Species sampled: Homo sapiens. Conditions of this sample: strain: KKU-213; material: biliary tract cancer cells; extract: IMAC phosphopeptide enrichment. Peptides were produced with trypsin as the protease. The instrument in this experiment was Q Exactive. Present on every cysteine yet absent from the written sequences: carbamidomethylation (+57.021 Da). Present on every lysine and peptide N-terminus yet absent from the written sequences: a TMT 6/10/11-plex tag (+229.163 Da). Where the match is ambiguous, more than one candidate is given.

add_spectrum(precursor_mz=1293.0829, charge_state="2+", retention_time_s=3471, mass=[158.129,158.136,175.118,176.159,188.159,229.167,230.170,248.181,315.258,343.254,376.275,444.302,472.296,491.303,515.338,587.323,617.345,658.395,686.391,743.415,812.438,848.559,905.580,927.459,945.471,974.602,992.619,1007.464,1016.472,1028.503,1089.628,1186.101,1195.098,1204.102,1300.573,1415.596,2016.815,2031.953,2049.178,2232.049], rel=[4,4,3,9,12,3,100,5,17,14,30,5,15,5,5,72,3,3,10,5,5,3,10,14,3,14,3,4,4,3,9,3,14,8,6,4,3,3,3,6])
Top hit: IEDVGS[+79.9663]DEEDDS[+79.9663]GKDK
Certainty: 99%
Modified residues: phosphorylation on S6 and phosphorylation on S12 | Chemical formula: C92[13C]12H170N21[15N]3O47P2 | Monoisotopic mass: 2584.1439 Da | Share of listed intensity explained: 77% | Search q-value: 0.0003 | Observed mass: 2584.151 Da
Peak assignments: {"y1": 376.28, "y2": 491.30, "y3": 848.56, "y4": 905.58, "b1": 343.25, "b2": 472.30, "b3": 587.32, "b4": 686.39, "b5": 743.42, "y5-98": 974.60, "y6-98": 1089.63, "b6-98": 812.44, "b7-98": 927.46, "b10-98": 1300.57, "b11-98": 1415.60, "a1": 315.26, "a2": 444.30, "a4": 658.40, "intact tag": 230.17}